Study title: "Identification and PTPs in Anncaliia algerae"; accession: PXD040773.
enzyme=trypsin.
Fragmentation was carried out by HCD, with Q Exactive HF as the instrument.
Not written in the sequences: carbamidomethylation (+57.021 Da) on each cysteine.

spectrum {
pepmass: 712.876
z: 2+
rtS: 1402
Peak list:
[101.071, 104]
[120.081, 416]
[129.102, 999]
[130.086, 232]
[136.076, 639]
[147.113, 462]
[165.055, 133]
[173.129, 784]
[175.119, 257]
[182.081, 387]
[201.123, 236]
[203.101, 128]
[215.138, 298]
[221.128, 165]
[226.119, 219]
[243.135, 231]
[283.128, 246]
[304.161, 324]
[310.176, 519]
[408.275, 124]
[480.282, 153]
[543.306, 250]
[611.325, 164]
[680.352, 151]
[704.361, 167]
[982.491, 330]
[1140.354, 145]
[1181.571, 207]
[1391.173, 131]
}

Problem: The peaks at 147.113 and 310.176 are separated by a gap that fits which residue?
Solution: The interval measures 163.063 and matches tyrosine (Y), residue mass 163.063.

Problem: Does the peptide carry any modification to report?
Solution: No modification to report.

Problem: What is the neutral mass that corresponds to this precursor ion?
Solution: First m/z − 1.00728, then × 2: 1423.737 Da.

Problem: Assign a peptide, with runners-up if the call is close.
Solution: SLNKEEIMGLYK
Match probability: 99%

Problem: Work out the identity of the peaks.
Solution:
ion	m/z
y1	147.113
y2	310.176
y4	480.282
y5	611.325
y8	982.491
b2	201.123
y1-H2O	129.102
y1-NH3	130.086
a2	173.129
precursor-NH3(2+)	704.361
internal EI-CO	215.138
internal EI	243.135
Y immonium	136.076

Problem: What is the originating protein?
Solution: 60S acidic ribosomal protein P2 (H312_01812, A0A059F175), residues 9 to 20.

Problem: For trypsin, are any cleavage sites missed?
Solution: Cleavage did not occur after K4; the total is 1.

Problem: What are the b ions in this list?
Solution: b2.

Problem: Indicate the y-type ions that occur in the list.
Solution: y1, y2, y4, y5 and y8.